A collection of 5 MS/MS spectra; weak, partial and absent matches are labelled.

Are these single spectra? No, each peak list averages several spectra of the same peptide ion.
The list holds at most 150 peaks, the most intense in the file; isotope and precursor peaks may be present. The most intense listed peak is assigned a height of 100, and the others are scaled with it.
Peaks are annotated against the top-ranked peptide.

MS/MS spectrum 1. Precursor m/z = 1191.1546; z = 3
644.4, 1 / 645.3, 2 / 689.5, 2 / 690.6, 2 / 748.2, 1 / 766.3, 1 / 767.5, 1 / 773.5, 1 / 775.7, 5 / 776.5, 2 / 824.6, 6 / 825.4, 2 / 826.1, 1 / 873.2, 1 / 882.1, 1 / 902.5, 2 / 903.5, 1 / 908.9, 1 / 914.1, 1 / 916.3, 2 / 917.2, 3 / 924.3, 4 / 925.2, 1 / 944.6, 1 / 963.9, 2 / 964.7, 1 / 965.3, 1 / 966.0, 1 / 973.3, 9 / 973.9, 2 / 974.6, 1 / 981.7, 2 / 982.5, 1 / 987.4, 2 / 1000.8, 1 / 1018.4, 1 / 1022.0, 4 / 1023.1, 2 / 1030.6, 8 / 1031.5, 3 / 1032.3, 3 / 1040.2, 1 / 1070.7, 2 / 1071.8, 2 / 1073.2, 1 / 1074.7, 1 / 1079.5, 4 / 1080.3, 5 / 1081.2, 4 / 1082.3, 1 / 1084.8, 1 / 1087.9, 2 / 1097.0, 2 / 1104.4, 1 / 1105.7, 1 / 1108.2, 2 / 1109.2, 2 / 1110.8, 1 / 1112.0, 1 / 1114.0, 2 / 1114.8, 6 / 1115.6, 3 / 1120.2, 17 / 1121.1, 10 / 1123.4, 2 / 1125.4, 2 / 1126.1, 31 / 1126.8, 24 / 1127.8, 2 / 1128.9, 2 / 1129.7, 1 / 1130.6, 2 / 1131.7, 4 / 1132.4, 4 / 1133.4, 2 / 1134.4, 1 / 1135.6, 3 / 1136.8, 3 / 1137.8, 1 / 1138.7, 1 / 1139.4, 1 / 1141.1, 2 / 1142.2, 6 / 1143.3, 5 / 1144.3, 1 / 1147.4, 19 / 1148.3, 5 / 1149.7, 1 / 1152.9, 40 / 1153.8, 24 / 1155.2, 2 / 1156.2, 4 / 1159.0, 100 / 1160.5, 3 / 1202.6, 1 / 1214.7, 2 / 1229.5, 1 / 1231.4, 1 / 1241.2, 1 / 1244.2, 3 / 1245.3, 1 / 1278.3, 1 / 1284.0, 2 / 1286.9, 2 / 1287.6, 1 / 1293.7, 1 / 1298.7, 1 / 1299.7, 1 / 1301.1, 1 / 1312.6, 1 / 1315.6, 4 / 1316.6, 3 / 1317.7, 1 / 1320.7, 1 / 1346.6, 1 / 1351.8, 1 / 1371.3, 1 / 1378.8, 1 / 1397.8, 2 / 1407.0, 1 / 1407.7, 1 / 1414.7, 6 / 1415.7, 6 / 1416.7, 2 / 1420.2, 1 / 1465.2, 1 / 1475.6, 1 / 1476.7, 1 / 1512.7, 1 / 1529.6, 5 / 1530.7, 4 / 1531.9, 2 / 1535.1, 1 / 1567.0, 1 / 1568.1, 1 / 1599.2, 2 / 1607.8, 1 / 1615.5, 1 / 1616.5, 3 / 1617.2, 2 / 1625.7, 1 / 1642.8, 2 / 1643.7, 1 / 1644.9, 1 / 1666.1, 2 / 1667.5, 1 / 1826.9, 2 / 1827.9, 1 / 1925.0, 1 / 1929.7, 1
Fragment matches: y8 (902.5), y10 (1131.7), y17(2+) (1022.0), y18(2+) (1079.5), y19(2+) (1128.9), b12 (1315.6), b13 (1414.7), b14 (1529.6), y12-98(2+) (689.5), y16-98(2+) (916.3), y17-98(2+) (973.3), y18-98(2+) (1030.6), y19-18(2+) (1120.2), y22-98(2+) (1244.2), b23-98(2+) (1286.9), b25-98(2+) (1415.7), precursor-98(3+) (1159.0), y8 13C (903.5), b12 13C (1316.6), b14 13C (1530.7)
Best hit: KNSSNNNNNNTIVDIS(ph)DGDYT(ph)NDEEGTNKPK (fairly confident, 85%) / KNSSNNNNNNTIVDIS(ph)DGDYTNDEEGT(ph)NKPK (doubtful, 10%)
The doubt is over which residue is modified.

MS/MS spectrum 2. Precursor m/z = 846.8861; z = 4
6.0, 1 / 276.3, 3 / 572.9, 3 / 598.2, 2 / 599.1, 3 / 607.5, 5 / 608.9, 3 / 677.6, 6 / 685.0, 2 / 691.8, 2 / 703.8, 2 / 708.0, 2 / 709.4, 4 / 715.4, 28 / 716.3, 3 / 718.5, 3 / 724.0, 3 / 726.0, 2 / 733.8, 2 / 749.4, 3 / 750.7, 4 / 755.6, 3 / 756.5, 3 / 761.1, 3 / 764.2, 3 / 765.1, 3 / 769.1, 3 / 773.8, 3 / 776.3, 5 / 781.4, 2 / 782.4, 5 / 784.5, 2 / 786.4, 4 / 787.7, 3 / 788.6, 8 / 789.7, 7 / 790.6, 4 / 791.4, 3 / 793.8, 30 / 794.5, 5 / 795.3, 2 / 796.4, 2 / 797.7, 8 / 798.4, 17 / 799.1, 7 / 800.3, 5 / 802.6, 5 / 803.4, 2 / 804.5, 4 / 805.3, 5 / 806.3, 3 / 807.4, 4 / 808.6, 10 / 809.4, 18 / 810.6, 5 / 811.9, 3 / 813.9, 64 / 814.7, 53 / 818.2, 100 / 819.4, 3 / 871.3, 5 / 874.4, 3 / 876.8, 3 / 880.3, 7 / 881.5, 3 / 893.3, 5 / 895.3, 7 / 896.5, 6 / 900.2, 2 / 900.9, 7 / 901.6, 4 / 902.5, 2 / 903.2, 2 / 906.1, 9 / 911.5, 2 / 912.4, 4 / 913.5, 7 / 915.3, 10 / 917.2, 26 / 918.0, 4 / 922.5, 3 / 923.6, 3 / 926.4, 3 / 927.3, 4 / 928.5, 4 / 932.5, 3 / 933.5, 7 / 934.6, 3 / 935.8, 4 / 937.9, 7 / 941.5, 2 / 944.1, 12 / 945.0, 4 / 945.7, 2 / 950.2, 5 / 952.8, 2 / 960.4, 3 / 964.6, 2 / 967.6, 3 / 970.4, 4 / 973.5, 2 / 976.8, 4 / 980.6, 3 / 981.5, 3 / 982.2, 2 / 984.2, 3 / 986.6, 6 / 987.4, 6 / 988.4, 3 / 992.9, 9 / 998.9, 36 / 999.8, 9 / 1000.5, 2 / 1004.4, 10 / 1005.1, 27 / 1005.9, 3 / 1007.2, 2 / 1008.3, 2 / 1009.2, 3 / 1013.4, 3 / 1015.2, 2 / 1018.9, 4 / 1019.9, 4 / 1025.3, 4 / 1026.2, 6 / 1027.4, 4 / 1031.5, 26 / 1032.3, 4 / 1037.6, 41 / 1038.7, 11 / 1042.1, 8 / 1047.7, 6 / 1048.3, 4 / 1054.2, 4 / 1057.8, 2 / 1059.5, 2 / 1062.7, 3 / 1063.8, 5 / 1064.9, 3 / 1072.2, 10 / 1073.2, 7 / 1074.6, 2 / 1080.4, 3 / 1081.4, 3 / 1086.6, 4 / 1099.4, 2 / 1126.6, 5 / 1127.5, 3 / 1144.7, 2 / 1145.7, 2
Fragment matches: y13(2+) (798.4), y17(2+) (1037.6), b14(2+) (813.9), b25(3+) (998.9), y18-98(2+) (1072.2), b20-18(3+) (793.8), b25-18(3+) (992.9)
Best hit: ESLEEGEKNKS(ph)GEEYNKHVEQNNIKDEK (tentative, 55%) / ES(ph)LEEGEKNKSGEEYNKHVEQNNIKDEK (tentative, 45%)
The doubt is over which residue is modified.

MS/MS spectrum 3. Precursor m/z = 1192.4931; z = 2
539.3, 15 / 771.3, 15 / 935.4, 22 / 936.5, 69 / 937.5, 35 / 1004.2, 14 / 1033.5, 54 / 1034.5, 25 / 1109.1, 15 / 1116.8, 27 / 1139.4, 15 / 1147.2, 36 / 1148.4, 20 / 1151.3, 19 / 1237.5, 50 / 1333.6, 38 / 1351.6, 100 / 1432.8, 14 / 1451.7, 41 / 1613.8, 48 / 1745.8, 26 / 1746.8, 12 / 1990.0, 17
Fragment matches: y4 (539.3), y7 (936.5), y10 (1237.5), y11 (1351.6), y13 (1613.8), b6 (771.3), b8 (1033.5), b11 (1333.6), y12-18 (1432.8), b8-98 (935.4), y7 13C (937.5)
Best hit: KS(ph)TNEMYVNADDSYFYQTK (tentative, 60%) / KST(ph)NEMYVNADDSYFYQTK (doubtful, 30%)
The doubt is over which residue is modified.

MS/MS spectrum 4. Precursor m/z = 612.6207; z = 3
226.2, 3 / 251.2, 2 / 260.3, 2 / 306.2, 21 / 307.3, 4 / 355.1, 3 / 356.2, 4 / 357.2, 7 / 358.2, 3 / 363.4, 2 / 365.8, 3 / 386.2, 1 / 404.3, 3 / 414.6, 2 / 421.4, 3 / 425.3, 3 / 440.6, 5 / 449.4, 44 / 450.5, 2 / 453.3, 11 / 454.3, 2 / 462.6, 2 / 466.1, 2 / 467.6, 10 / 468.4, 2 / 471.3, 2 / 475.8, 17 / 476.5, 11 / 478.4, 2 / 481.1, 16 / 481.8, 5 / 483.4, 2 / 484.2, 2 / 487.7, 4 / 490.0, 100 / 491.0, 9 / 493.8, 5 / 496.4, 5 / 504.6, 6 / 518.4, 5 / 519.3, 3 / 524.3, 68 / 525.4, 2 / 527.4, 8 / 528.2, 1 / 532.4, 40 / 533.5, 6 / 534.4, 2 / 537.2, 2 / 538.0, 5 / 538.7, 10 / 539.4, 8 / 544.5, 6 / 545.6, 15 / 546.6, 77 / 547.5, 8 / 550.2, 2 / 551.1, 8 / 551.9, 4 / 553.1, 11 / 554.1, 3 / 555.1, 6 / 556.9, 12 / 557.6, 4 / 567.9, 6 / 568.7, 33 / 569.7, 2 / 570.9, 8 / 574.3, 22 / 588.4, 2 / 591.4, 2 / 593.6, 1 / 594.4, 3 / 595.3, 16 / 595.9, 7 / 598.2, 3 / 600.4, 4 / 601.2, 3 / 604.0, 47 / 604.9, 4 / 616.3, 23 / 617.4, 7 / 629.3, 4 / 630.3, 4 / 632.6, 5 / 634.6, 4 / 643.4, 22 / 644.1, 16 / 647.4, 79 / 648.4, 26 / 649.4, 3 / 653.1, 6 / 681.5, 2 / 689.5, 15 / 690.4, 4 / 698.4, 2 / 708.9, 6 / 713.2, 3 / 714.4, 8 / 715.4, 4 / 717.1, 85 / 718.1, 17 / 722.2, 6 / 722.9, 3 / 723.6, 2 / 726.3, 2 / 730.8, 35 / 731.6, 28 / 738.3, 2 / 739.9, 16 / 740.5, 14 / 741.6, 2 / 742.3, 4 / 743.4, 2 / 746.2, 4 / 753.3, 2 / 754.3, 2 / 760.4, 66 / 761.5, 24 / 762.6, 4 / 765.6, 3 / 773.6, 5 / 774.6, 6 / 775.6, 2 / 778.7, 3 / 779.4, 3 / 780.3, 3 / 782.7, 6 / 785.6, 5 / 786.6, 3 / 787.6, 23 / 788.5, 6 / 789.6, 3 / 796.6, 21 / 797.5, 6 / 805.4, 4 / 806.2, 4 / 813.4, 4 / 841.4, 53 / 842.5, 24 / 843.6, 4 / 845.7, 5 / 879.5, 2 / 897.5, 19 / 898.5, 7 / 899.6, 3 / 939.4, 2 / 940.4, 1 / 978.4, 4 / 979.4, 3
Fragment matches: y2 (260.3), y5 (532.4), y6 (647.4), y7 (760.4), y8 (897.5), y8(2+) (449.4), y11(2+) (643.4), y12(2+) (717.1), y13(3+) (524.3), b4 (551.1), b7 (939.4), b8(2+) (538.7), b9(2+) (595.3), b3-98 (306.2), b4-98 (453.3), b5-98 (616.3), b7-98 (841.4), b8-98(2+) (490.0), b9-98(2+) (546.6), b10-98(2+) (604.0), b12-98(2+) (689.5), b13-98(2+) (739.9), b14-98(2+) (796.6), b4-98 13C (454.3), y5 13C (533.5), b4 13C (551.9), b5-98 13C (617.4), y6 13C (648.4), y7 13C (761.5), b7-98 13C (842.5), y8 13C (898.5), b7 13C (940.4)
Best hit: S(ph)VHFYPQHLDGNTLK (confident, 99%)

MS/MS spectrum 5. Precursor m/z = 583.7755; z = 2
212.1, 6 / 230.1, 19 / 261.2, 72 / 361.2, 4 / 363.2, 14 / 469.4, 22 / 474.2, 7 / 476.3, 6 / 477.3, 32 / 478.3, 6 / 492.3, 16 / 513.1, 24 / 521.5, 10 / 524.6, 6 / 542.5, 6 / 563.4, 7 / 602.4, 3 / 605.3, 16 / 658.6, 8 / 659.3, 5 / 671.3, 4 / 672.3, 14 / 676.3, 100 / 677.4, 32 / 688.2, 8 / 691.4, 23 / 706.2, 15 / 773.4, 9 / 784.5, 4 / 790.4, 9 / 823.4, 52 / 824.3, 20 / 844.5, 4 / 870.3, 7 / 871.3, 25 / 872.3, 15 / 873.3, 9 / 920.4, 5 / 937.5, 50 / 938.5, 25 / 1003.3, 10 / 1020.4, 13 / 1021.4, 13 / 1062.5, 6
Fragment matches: y2 (261.2), y6 (676.3), y7 (823.4), y8 (937.5), y8(2+) (469.4), b2 (230.1), b5 (605.3), b6 (706.2), b9 (1020.4), y8-17 (920.4), b2-18 (212.1), b4-17 (474.2), b6-18 (688.2), b9-17 (1003.3), y6 13C (677.4), y7 13C (824.3), y8 13C (938.5)
Best hit: DNNFNTTVNK (confident, 99%)

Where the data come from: Biological source: Plasmodium falciparum. Peptide fragmentation: CID. Fragments were measured at unit resolution, so match them within 0.5 m/z.